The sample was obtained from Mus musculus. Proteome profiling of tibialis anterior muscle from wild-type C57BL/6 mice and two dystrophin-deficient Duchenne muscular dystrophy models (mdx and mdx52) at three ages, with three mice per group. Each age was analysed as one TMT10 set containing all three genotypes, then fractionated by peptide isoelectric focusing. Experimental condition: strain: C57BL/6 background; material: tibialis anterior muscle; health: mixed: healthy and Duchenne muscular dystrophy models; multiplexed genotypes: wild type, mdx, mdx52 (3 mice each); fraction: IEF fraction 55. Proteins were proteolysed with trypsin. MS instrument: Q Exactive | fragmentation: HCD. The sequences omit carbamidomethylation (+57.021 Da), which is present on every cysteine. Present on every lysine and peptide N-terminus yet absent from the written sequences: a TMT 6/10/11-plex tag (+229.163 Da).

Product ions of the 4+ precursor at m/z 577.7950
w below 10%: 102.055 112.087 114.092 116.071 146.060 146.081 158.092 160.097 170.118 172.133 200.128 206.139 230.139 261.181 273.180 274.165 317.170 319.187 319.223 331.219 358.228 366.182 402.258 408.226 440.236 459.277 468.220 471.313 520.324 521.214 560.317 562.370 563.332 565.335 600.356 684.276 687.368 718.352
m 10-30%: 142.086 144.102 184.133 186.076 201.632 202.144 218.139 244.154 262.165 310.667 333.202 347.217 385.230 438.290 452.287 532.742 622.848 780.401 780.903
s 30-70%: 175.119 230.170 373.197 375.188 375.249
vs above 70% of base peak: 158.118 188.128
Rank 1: TQSKPEDEADEW[Dioxidation]ARR (prob. 90%)
Mods: dioxidation on W12 | Chemical formula: C91[13C]8H156N26[15N]2O35 | Error: +0.5 ppm | Share of listed intensity explained: 34% | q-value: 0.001 | Protein's organism: Mus musculus | Measured neutral mass: 2307.151 Da | Stretches of unproven order: S3-K4, P5-E6, A9-D10, A13-R14
Fragment matches:
- imm. E, 102.06
- imm. R-NH3, 112.09
- y1-NH3, 158.09
- y1, 175.12
- y3++, 201.63
- cleaved tag, 230.17
- y4++, 310.67
- b1, 331.22
- y5-H2O++, 366.18
- y5++, 375.19
- y3-NH3, 385.23
- y3, 402.26
- b4++, 452.29
- b2, 459.28
- y7++, 468.22
- y8++, 532.74
- b6++, 565.34
- b7++, 622.85
- b8++, 687.37
- b10++, 780.40
- b10++ M+1, 780.90